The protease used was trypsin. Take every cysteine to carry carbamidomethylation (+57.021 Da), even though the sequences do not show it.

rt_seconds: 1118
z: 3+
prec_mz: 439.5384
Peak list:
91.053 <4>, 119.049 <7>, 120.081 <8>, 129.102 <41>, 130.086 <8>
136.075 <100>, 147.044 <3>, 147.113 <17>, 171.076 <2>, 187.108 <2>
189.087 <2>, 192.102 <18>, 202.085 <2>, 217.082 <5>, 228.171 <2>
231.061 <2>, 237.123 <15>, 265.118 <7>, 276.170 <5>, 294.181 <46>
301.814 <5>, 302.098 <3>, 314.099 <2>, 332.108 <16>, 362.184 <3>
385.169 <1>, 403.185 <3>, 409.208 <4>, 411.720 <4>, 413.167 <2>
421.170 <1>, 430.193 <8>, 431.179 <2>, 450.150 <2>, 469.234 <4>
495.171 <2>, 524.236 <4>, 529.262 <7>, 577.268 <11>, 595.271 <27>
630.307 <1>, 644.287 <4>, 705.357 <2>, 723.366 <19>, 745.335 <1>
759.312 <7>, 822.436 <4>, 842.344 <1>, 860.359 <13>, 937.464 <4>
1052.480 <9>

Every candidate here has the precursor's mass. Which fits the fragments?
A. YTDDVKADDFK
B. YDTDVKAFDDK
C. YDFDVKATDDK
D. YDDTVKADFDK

A, sequence YTDDVKADDFK. b and y ions matched: 15 for A, 12 for B, 3 for C and 10 for D.

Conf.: 0.99
Fragment ions:
imm. F: 120.081
y1-H2O: 129.102
y1-NH3: 130.086
imm. Y: 136.075
y1: 147.113
TD-CO internal: 189.087
TD internal: 217.082
VK internal: 228.171
DD internal: 231.061
a2: 237.123
b2: 265.118
y2-H2O: 276.170
y2: 294.181
ADD internal: 302.098
TDD-H2O internal: 314.099
TDD internal: 332.108
y6++: 362.184
y3: 409.208
y7++: 411.720
KADD internal: 430.193
TDDV internal: 431.179
y8++: 469.234
b4: 495.171
y4: 524.236
y10++: 577.268
y5: 595.271
y6-H2O: 705.357
y6: 723.366
y7: 822.436
y8: 937.464
y9: 1052.480